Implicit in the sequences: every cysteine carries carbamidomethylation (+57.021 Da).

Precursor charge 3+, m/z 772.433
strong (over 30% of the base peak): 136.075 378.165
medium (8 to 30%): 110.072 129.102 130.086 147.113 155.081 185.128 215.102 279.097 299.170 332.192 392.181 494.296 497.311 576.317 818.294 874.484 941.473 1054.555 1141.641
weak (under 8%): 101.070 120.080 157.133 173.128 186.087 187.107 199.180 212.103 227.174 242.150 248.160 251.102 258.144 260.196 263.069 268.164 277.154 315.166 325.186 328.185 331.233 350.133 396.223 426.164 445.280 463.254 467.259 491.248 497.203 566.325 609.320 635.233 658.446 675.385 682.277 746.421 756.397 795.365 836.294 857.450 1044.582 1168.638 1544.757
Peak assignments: 147.113 y1, 248.160 y2, 658.446 y6, 185.128 b2, 1544.757 b14, 129.102 y1-H2O, 130.086 y1-NH3, 857.450 y15-H2O++, 325.186 b4-H2O, 157.133 a2, 392.181 EYV internal, 110.072 H immonium, 136.075 Y immonium
Putative peptide: IAASLKDEYVSTEHILLALTK
ID confidence: fairly high, 90%
Lower-ranked matches: none close
Formula: C105H175N25O33; Intensity explained: 36%; Bond coverage: 5 of 20; Source protein: Chaperone protein ClpB (clpB, A0AA87TF51); Observed mass: 2314.277 Da; Stretches of unproven order: I1-A2, A3-H14, L16-L19
Likely also present: VDYLLGQFDYAIK/2 at m/z 772.90, with 215.102 b2, 260.196 y2, 331.233 y3, 378.165 b3, 491.248 b4, 494.296 y4, 609.320 y5, 756.397 y6, 941.473 y8, 1054.555 y9

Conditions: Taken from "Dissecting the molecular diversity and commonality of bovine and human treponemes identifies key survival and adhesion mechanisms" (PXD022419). Conditions of this sample: material: cell pellet. The proteins had been digested by trypsin. Source instrument: Q Exactive.